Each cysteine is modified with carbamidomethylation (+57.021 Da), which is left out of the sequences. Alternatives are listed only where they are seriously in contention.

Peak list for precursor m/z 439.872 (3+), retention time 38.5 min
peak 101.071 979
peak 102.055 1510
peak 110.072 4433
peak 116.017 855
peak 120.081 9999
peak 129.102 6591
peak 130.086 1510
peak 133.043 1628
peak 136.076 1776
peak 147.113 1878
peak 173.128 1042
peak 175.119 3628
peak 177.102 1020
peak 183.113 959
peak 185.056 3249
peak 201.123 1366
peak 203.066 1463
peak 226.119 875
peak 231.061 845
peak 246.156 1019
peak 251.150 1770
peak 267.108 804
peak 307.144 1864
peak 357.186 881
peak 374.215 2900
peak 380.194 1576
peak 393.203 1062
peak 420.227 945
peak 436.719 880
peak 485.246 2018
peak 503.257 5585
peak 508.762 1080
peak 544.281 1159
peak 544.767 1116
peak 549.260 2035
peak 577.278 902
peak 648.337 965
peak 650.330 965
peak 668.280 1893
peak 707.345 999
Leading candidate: LHEACGFEQAR
Assignment confidence: 99%
Modified residues: only the fixed ones
Chemical formula: C55H84N18O18S
Explained intensity: 56%
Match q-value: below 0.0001
Source protein: Cytochrome P450 (DPMN_097583, A0A9D4LC01)
Position in protein: 246-256
Observed mass: 1316.594 Da
Fragment assignments:
- 175.119: y1
- 246.156: y2
- 374.215: y3
- 503.257: y4
- 650.330: y5
- 707.345: y6
- 251.150: b2
- 380.194: b3
- 226.119: b4(2+)
- 668.280: b6
- 357.186: y3-NH3
- 485.246: y4-H2O
- 267.108: int(HE)
- 101.071: imm. Q
- 102.055: imm. E
- 110.072: imm. H
- 120.081: imm. F
- 133.043: imm. C(cam)

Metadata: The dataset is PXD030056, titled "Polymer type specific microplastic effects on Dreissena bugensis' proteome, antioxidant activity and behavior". Species: Dreissena rostriformis bugensis. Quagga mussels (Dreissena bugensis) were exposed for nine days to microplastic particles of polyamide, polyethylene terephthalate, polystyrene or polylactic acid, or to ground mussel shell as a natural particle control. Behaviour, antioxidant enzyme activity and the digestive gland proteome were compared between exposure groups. Sample conditions: material: digestive gland. Protease: trypsin. Run on Q Exactive HF-X.